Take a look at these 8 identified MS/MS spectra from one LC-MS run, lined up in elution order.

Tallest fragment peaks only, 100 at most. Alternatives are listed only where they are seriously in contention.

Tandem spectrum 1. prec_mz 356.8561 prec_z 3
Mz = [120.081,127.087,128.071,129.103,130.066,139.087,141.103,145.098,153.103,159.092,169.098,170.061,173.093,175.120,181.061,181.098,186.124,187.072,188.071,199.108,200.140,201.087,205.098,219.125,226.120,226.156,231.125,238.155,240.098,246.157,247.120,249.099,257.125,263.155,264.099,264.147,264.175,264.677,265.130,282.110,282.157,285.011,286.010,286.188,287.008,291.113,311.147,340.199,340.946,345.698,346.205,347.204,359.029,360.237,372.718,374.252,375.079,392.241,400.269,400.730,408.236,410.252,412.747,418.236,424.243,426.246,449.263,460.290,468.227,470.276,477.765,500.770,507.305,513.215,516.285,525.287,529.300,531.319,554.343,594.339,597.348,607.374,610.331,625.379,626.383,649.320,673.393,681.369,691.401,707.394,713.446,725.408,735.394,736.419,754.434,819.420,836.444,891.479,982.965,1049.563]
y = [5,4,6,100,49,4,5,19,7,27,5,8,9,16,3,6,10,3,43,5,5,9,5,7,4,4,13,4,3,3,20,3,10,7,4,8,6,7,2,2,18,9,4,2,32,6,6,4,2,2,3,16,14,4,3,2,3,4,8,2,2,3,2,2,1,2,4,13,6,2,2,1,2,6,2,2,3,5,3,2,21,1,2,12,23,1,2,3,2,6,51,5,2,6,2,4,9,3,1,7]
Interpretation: NTQQHITAR (prob. 90%)
PTMs: none
Chemical formula: C43H73N17O15
Monoisotopic mass: 1067.5472 Da
Bonds covered: 7 of 8
Taxon: Homo sapiens
Residues whose order the peaks leave open: T2-Q3
Labelled peaks:
- y_1, 175.120
- y_2, 246.157
- y_3, 347.204
- y_7-H2O^2, 418.236
- y_4, 460.290
- y_8^2, 477.765
- y_5, 597.348
- y_6-H2O, 707.394
- y_6, 725.408
- y_7-NH3, 836.444

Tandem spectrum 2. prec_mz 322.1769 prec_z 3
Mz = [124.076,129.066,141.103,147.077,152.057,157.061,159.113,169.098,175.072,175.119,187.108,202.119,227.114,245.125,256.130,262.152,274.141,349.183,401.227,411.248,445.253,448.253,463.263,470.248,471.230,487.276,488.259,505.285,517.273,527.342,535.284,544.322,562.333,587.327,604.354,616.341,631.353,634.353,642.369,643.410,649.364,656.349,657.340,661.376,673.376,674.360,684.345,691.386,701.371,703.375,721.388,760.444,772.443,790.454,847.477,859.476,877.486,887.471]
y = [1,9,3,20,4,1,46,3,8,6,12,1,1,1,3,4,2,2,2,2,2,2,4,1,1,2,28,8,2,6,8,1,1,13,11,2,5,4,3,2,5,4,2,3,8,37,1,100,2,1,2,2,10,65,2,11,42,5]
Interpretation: SSVSVSRSR (prob. 99%)
PTMs: none
Chemical formula: C37H69N15O15
Monoisotopic mass: 963.5098 Da
Bonds covered: 7 of 8
Taxon: Homo sapiens
Residues whose order the peaks leave open: S6-R7
Labelled peaks:
- a_2, 147.077
- b_2-H2O, 157.061
- internal-SV-CO, 159.113
- internal-SV-H2O, 169.098
- b_2, 175.072
- y_1, 175.119
- internal-SV, 187.108
- y_2-NH3, 245.125
- b_3-H2O, 256.130
- y_2, 262.152
- b_3, 274.141
- y_3-NH3, 401.227
- y_4-H2O, 487.276
- y_4-NH3, 488.259
- y_4, 505.285
- y_5-NH3, 587.327
- y_5, 604.354
- y_6-H2O, 673.376
- y_6-NH3, 674.360
- y_6, 691.386
- b_7, 703.375
- y_7-H2O, 772.443
- y_7, 790.454
- y_8-H2O, 859.476
- y_8, 877.486

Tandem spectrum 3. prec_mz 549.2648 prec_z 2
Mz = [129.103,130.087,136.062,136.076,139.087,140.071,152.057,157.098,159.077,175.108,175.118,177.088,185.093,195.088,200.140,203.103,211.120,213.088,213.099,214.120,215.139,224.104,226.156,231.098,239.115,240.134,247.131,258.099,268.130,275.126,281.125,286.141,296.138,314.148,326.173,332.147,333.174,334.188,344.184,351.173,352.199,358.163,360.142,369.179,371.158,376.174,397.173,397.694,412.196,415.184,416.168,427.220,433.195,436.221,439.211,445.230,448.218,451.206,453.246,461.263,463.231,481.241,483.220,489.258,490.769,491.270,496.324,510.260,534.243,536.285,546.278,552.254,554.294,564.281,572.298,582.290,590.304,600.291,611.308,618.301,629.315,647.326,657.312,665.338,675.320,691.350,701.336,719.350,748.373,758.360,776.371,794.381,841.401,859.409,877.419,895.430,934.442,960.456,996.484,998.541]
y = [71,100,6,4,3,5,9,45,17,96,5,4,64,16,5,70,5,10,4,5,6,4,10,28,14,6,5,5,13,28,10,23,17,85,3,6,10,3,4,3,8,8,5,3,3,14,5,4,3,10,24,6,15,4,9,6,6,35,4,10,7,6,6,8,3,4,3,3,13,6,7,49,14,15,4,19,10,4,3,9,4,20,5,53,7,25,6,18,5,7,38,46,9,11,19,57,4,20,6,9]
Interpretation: TTTEITHHGT (prob. 99%)
PTMs: none
Chemical formula: C45H72N14O18
Monoisotopic mass: 1096.5149 Da
Bonds covered: 8 of 9
Taxon: Homo sapiens
Residues whose order the peaks leave open: G9-T10
Labelled peaks:
- y_2-H2O, 159.077
- a_2, 175.108
- y_2, 177.088
- b_2-H2O, 185.093
- internal-HG, 195.088
- b_2, 203.103
- internal-TH-CO, 211.120
- internal-TE-H2O, 213.088
- internal-IT, 215.139
- internal-TE, 231.098
- internal-TH, 239.115
- internal-HH-CO, 247.131
- internal-HH, 275.126
- b_3-H2O, 286.141
- y_3-H2O, 296.138
- y_3, 314.148
- internal-TEI-H2O, 326.173
- internal-TTE, 332.147
- y_6^2, 333.174
- internal-ITH-H2O, 334.188
- internal-TEI, 344.184
- internal-ITH, 352.199
- internal-THH-H2O, 358.163
- internal-THH, 376.174
- y_7^2, 397.694
- b_4-H2O, 415.184
- b_4, 433.195
- y_8-H2O^2, 439.211
- internal-TTEI, 445.230
- y_8^2, 448.218
- y_4, 451.206
- internal-EITH, 481.241
- internal-ITHH, 489.258
- y_5-H2O, 534.243
- b_5, 546.278
- y_5, 552.254
- b_6-H2O, 629.315
- b_6, 647.326
- y_6, 665.338
- y_7-H2O, 776.371
- y_7, 794.381
- y_8-H2O, 877.419
- y_8, 895.430
- b_9-H2O, 960.456
- y_9, 996.484

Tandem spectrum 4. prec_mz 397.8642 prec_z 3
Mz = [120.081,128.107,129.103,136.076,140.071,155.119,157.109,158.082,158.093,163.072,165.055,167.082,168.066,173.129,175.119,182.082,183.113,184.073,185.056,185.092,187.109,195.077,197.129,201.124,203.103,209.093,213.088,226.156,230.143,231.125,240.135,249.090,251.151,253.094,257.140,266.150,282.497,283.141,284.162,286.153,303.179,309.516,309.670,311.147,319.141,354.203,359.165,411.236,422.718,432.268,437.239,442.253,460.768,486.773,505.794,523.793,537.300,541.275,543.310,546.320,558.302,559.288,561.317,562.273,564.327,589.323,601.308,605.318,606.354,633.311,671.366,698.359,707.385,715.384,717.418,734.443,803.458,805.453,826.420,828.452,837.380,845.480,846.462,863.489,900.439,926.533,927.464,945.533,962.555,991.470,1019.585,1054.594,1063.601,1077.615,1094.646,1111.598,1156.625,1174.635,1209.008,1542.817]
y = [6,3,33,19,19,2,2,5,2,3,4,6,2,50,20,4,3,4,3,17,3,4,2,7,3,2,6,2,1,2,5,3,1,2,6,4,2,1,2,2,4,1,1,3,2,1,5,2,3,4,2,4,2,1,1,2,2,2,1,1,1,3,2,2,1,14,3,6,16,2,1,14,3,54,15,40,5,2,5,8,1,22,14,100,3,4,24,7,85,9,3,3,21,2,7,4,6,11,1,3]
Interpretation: SIM(ox)EPGETRR (prob. 99%)
PTMs: oxidation on M3
Chemical formula: C47H82N16O18S
Monoisotopic mass: 1190.5714 Da
Bonds covered: 7 of 9
Taxon: Homo sapiens
Residues whose order the peaks leave open: S1-I2, T8-R9
Labelled peaks:
- y_1-H2O, 157.109
- y_1-NH3, 158.093
- a_2, 173.129
- y_1, 175.119
- b_2-H2O, 183.113
- b_2, 201.124
- b_3-CH4SO, 284.162
- y_5^2, 309.670
- y_7^2, 422.718
- y_3, 432.268
- internal-PGETR, 541.275
- y_4, 561.317
- y_5-NH3, 601.308
- y_6-NH3, 698.359
- y_6, 715.384
- y_7-H2O, 826.420
- y_8-CH4SO, 927.464
- y_8, 991.470

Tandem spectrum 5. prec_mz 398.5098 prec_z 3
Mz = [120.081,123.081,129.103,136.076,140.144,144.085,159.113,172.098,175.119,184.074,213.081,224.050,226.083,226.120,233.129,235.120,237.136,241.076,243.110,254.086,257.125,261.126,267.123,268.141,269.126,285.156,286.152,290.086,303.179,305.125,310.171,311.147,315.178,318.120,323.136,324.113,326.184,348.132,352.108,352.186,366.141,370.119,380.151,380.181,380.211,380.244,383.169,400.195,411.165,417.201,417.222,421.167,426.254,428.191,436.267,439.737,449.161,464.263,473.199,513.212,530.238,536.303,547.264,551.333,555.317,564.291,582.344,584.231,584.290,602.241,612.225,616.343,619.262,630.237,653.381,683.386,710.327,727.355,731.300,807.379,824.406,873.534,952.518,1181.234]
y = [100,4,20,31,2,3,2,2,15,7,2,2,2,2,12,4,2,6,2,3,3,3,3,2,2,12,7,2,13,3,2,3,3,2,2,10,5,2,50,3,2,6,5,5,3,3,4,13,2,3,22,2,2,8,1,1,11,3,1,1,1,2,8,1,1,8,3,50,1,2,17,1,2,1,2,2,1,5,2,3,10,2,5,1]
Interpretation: ECHPYFNQR (prob. 99%)
PTMs: none
Chemical formula: C52H72N16O15S
Monoisotopic mass: 1192.5084 Da
Bonds covered: 6 of 8
Residues whose order the peaks leave open: E1-H3
Labelled peaks:
- Imm-F, 120.081
- Imm-Y, 136.076
- y_1, 175.119
- internal-CH-CO, 213.081
- internal-PY-CO, 233.129
- internal-HP, 235.120
- internal-CH, 241.076
- internal-NQ, 243.110
- internal-PY, 261.126
- y_2-NH3, 286.152
- y_2, 303.179
- b_3-H2O, 352.108
- b_3, 370.119
- b_6-H2O^2, 380.151
- y_3-NH3, 400.195
- y_3, 417.222
- b_4-H2O, 449.161
- y_4-NH3, 547.264
- y_4, 564.291
- a_5, 602.241
- b_5-H2O, 612.225
- b_5, 630.237
- y_5-NH3, 710.327
- y_5, 727.355
- y_6-NH3, 807.379
- y_6, 824.406

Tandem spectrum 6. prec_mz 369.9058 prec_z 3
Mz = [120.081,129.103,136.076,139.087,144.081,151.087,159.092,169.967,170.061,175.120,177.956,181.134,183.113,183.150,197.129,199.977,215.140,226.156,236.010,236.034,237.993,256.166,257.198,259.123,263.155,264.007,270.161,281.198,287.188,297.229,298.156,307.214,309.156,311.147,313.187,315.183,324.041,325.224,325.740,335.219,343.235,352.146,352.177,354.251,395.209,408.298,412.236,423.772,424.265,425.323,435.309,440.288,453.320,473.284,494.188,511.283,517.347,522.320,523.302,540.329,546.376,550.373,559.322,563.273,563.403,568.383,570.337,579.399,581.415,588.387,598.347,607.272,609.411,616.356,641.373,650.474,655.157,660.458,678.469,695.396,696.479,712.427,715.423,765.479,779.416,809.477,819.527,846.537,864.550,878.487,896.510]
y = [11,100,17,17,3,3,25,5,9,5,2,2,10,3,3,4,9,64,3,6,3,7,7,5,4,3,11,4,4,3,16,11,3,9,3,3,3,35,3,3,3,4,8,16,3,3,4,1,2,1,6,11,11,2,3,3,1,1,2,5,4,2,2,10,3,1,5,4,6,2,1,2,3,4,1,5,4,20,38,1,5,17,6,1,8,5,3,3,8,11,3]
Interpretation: KWPKKPKVP (prob. 90%)
PTMs: none
Chemical formula: C55H90N14O10
Monoisotopic mass: 1106.6964 Da
Bonds covered: 6 of 8
Taxon: Homo sapiens
Residues whose order the peaks leave open: K1-W2, V8-P9
Labelled peaks:
- Imm-W, 159.092
- y_2-H2O, 197.129
- y_2, 215.140
- a_2, 287.188
- b_2-NH3, 298.156
- b_2, 315.183
- y_3-H2O, 325.224
- y_3, 343.235
- b_3-NH3, 395.209
- b_3, 412.236
- y_4, 440.288
- b_4-H2O, 522.320
- b_4-NH3, 523.302
- b_4, 540.329
- y_5, 568.383
- y_6, 696.479
- b_6, 765.479

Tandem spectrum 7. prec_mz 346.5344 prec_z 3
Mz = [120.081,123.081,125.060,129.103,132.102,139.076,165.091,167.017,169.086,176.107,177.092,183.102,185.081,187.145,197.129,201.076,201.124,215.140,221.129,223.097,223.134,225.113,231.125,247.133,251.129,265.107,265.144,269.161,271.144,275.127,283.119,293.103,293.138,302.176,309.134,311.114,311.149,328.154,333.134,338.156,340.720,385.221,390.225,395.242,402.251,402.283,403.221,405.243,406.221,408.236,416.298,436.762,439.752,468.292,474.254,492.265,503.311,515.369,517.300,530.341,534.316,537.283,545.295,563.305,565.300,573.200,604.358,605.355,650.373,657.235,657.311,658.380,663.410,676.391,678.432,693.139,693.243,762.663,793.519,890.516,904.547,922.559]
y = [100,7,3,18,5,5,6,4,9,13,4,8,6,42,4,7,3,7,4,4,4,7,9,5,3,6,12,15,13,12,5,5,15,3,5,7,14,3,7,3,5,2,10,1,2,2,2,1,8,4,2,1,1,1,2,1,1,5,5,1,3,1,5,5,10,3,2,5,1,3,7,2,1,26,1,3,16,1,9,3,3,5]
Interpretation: FTIAAKHHI (prob. 99%)
PTMs: none
Chemical formula: C49H76N14O11
Monoisotopic mass: 1036.5818 Da
Bonds covered: 8 of 8
Residues whose order the peaks leave open: none
Labelled peaks:
- Imm-F, 120.081
- y_1, 132.102
- a_2, 221.129
- y_2, 269.161
- b_7^2, 385.221
- y_7^2, 395.242
- internal-KHH, 403.221
- y_3, 406.221
- internal-AAKH, 408.236
- y_8-H2O^2, 436.762
- y_4, 534.316
- y_5, 605.355
- y_6, 676.391
- y_8, 890.516

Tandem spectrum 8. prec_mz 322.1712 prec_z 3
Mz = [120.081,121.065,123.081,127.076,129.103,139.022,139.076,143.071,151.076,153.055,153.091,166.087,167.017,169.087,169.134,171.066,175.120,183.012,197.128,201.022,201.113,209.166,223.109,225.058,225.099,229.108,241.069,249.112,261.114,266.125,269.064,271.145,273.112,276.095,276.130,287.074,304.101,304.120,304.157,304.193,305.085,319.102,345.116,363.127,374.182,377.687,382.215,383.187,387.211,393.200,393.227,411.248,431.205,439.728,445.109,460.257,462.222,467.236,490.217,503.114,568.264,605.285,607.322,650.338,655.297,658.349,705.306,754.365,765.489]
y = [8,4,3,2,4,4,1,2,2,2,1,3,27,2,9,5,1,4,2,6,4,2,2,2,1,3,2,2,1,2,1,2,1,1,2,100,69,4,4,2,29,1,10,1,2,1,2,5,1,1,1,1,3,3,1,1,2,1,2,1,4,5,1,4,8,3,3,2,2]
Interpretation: LPVSHGAHF (prob. 90%)
PTMs: none
Chemical formula: C45H65N13O11
Monoisotopic mass: 963.4926 Da
Bonds covered: 6 of 8
Taxon: Homo sapiens
Residues whose order the peaks leave open: L1-P2, A7-H8
Labelled peaks:
- Imm-F, 120.081
- y_1, 166.087
- y_3, 374.182
- y_7^2, 377.687
- y_4, 431.205
- y_5, 568.264
- y_6, 655.297
- y_7, 754.365

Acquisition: Organism(s): Homo sapiens. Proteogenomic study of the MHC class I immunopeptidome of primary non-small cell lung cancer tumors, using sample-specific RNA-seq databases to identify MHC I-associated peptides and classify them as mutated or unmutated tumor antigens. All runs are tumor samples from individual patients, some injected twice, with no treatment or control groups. Sample conditions: material: lung tumor tissue; clinical group: non-small cell lung carcinoma; extract: MHC class I immunoprecipitation (W6/32), eluted peptides. Which protease was used? None; the peptides were measured undigested. Spectrometer: orbitrap.